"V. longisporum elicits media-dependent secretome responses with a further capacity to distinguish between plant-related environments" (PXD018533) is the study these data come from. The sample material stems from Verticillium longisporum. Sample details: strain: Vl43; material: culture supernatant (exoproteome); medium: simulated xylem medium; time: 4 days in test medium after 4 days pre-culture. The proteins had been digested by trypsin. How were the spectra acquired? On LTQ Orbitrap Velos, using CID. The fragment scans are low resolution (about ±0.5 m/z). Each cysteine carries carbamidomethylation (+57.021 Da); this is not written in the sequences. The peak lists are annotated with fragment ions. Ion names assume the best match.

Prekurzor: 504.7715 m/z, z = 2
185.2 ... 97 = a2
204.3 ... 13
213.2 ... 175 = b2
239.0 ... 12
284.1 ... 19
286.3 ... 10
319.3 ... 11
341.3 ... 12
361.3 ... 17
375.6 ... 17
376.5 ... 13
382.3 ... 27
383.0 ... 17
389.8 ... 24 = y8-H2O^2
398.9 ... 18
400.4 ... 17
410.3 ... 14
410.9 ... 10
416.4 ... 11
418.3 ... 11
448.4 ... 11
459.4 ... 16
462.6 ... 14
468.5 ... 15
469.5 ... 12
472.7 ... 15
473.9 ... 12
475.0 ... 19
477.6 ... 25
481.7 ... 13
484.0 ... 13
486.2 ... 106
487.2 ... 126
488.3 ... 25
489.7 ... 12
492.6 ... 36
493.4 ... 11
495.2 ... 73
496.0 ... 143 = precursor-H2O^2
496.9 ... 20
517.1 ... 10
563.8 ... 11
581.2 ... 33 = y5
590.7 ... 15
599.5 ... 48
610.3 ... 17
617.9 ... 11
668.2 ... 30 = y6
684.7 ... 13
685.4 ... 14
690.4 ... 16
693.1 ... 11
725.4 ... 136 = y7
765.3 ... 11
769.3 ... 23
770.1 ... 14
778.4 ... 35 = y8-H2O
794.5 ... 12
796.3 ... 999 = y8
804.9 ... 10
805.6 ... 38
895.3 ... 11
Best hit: LVAGSYVDGK
Certainty: almost certain, 99%
Mods: none
Chemical formula: C45H73N11O15
Calculated monoisotopic mass: 1007.5288 Da
Matched intensity: 60%
Bond coverage: 4 of 9
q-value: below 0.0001
Measured neutral mass: 1007.528 Da
Order not shown by the fragments: L1-V2, Y6-K10